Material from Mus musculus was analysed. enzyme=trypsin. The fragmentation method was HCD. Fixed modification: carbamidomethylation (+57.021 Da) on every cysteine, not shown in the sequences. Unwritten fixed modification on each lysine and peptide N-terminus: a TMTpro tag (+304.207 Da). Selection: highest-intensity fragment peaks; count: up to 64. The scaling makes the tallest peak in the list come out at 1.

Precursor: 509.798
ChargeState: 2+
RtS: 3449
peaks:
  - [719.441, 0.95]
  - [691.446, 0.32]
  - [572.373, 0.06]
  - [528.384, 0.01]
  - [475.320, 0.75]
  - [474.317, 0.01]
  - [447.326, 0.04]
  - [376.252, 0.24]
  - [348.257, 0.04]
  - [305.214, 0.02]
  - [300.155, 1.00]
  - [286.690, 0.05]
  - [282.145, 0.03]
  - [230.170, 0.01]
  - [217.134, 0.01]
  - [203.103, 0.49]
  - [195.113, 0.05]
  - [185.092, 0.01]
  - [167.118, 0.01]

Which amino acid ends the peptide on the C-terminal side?
Serine (S).

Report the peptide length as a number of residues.
A total of 7 residues.

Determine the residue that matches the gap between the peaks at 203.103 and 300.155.
Here the gap is 97.052, a match for proline (P) with its residue mass of 97.053.

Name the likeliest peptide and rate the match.
AVPFPPS
Assignment confidence: 0.98
Lower-ranked matches: none in contention

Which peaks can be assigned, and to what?
203.103 (y(2)) | 300.155 (y(3)) | 376.252 (b(1)) | 475.320 (b(2)) | 572.373 (b(3)) | 719.441 (b(4)) | 185.092 (y(2)-H2O) | 282.145 (y(3)-H2O) | 348.257 (a(1)) | 447.326 (a(2)) | 691.446 (a(4)) | 167.118 (internal-PP-CO) | 195.113 (internal-PP) | 305.214 (cleaved tag)

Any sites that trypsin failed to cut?
None were missed.

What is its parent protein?
Protein phosphatase 3 catalytic subunit alpha (Ppp3ca, P63328), residues 20 to 26.

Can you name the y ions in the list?
y2 and y3.